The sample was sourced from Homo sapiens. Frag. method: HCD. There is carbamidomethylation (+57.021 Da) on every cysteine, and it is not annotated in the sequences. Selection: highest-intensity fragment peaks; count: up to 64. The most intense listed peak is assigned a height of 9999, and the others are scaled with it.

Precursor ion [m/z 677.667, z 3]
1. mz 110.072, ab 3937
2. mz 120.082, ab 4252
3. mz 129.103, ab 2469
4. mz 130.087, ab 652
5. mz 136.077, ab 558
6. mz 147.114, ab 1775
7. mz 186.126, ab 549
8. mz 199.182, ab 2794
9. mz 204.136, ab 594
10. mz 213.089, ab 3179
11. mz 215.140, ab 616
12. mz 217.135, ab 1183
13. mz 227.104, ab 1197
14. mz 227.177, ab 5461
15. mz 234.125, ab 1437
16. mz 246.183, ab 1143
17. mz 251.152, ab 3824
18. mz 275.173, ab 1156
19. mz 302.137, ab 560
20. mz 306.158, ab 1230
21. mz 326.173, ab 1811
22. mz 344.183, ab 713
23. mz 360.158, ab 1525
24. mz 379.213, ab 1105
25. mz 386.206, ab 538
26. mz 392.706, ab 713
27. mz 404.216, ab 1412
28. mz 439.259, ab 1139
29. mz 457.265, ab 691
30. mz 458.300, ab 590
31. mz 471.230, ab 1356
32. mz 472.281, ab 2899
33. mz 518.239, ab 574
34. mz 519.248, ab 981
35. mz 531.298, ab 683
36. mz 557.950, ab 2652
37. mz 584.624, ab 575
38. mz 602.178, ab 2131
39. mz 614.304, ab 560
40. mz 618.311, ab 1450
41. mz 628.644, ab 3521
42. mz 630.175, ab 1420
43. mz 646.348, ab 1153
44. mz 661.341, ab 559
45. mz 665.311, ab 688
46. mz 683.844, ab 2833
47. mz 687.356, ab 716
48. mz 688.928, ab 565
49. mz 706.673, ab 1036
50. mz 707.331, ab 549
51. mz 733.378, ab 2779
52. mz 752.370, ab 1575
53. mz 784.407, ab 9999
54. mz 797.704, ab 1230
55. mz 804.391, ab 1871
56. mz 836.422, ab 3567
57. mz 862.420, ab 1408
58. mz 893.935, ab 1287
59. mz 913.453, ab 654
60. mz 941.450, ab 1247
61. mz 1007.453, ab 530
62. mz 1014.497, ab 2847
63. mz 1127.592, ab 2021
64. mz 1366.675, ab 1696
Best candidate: FPDPAHPNTLHWVDEAGK [99%]
Modified residues: none
Calculated monoisotopic mass: 2029.9646 Da
Share of listed intensity explained: 43%
Cleavages seen: 13 of 17
Organism: Homo sapiens
Peak assignments: 110.072 -> Imm-H; 120.082 -> Imm-F; 129.103 -> y1-H2O; 130.087 -> y1-NH3; 147.114 -> y1; 186.126 -> y2-H2O; 204.136 -> y2; 217.135 -> a2; 275.173 -> y3; 306.158 -> int. PAH; 360.158 -> b3; 386.206 -> y4-H2O; 404.216 -> y4; 471.230 -> y8++; 518.239 -> int. PDPAH; 519.248 -> y5; 557.950 -> y15+++; 614.304 -> b11++; 618.311 -> y6; 628.644 -> y17+++; 665.311 -> b6; 683.844 -> y12++; 752.370 -> y13++; 804.391 -> y7; 836.422 -> y15++; 893.935 -> y16++; 941.450 -> y8; 1366.675 -> y12